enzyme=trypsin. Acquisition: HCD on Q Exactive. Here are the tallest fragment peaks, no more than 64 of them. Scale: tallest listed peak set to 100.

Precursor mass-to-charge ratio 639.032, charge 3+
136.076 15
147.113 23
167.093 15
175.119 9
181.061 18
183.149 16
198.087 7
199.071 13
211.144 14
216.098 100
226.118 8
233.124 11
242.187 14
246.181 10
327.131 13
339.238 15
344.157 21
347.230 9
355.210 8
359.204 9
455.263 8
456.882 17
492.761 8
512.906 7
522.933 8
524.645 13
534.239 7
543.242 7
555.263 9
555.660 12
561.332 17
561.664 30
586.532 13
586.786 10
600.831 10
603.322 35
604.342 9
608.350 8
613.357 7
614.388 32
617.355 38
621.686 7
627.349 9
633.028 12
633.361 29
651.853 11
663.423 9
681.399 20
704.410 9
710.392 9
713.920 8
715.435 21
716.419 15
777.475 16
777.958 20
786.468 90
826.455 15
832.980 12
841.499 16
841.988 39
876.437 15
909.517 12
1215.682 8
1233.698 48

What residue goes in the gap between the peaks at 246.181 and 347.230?
The distance between the peaks is 101.049, which fits the residue mass of threonine (T), 101.048.

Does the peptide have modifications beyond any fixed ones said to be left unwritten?
Yes, report carbamidomethylation on H10.

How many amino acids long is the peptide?
The peptide is 17 residues long.

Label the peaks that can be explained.
| m/z | ion |
|---|---|
| 147.11 | y1 |
| 183.15 | internal-PL-28 |
| 198.09 | b2-18 |
| 199.07 | b2-17 |
| 211.14 | internal-PL |
| 216.10 | b2 |
| 226.12 | internal-QP |
| 242.19 | internal-LK |
| 246.18 | y2 |
| 327.13 | b3-17 |
| 339.24 | internal-PLK |
| 344.16 | b3 |
| 347.23 | y3 |
| 455.26 | y8^2 |
| 524.65 | y14^3 |
| 600.83 | b10^2 |
| 608.35 | y11-18^2 |
| 614.39 | y6 |
| 617.36 | y11^2 |
| 633.03 | precursor-18^3 |
| 633.36 | precursor-17^3 |
| 663.42 | internal-PLKPQV |
| 681.40 | y12^2 |
| 715.44 | y7 |
| 777.96 | y14-17^2 |
| 786.47 | y14^2 |
| 826.46 | b15-18^2 |
| 841.50 | y15-18^2 |
| 841.99 | y15-17^2 |
| 909.52 | y8 |
| 1215.68 | y11-18 |
| 1233.70 | y11 |

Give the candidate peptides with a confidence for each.
SQQPLKPQVH[Carbamidomethyl]TPVATVK
Confidence: probable